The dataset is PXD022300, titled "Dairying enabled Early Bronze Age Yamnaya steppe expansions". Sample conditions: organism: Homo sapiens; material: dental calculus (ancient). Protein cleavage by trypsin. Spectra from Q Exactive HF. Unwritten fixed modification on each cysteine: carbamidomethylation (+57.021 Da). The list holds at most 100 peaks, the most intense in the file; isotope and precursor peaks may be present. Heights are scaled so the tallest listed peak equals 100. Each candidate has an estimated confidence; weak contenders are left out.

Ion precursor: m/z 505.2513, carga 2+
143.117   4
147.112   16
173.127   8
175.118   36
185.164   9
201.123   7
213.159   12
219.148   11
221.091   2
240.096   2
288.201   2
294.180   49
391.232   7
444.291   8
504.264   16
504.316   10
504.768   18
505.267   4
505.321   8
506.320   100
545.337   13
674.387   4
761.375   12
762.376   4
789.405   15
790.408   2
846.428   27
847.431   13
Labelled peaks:
175.118 y1
846.428 y8
789.405 y7
545.337 y5
847.431 y8 13C
213.159 internal VL
185.164 internal VL-CO
444.291 y4
674.387 y6
790.408 y7 13C
221.091 b2
288.201 y2
Candidates, best first:
- YGDETGVLR, 0.99
Modified residues: none
Formula: C43H68N12O16
Mass error: +0.4 ppm
Share of listed intensity explained: 34%
Bond coverage: 7 of 8
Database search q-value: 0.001
Precursor neutral mass: 1008.488 Da
Residues the ladder does not order: G6-V7